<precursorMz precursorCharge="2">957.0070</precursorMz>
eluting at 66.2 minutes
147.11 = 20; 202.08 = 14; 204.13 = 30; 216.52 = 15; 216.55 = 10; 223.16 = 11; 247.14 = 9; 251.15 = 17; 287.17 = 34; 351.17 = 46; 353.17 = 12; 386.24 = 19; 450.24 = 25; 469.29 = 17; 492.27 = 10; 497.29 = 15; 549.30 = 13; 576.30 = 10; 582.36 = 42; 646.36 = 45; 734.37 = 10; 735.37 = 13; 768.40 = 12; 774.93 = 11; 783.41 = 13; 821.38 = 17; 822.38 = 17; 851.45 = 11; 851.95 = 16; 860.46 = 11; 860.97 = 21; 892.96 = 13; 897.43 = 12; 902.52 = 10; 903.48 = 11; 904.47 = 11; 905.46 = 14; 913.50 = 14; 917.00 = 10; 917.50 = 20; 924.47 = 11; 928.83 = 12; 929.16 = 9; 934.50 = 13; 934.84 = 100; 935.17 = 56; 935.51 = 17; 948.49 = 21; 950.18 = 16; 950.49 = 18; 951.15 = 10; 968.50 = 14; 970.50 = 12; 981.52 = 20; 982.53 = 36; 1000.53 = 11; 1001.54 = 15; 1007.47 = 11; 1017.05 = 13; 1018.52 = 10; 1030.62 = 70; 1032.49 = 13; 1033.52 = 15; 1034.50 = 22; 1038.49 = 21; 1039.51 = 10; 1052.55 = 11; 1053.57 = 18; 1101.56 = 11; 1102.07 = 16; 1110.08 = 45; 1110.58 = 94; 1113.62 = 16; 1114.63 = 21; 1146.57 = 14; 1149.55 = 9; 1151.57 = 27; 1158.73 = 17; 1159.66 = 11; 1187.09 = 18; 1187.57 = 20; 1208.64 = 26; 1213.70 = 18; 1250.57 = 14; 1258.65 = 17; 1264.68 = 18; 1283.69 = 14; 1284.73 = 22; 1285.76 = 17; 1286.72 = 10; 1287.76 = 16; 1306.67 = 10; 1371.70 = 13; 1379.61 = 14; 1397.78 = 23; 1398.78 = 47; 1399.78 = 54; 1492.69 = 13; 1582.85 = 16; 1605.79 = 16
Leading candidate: SNYNFEKPFLWLARK
ID confidence: 90%
Other contenders: -
Mods: none
Chemical formula: C92H133N23O22
Monoisotopic mass: 1911.9996 Da
Explained intensity: 9%
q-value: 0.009
Residues the ladder does not order: N4-F5, P8-R14
Ion assignments:
y1+ 147.11
b2+ 202.08
y12++ 774.93
y14++ 913.50
prec-NH3++ 948.49
y8+ 1030.62
y9+ 1158.73
y10+ 1287.76
Likely also present: FVIHPESNNLIIIETDHNAYTEATK/3 at m/z 957.15, with b2+ 247.14, b4+ 497.29, y8+ 897.43, y11+ 1250.57, y12+ 1379.61, y13+ 1492.69

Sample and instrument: The sample analysed here came from Mus musculus. The study asks which proteins bind ARAF in NRAS-mutated mouse melanoma cells. Endogenous ARAF was immunoprecipitated from ARAF-only cells (BRAF and CRAF double knockout, 5 replicates) and from control cells with shRNA knockdown of ARAF (4 replicates). The immune complexes were compared by label-free quantitative LC-MS/MS. Sample conditions: strain: NRAS-mutated mouse melanoma cells; material: cultured melanoma cells; medium: HAM F-12 with 10% fetal bovine serum; extract: anti-ARAF immunoprecipitation, on-bead tryptic digest. Digestion: trypsin. Instrument and fragmentation method: Q Exactive HF-X, HCD.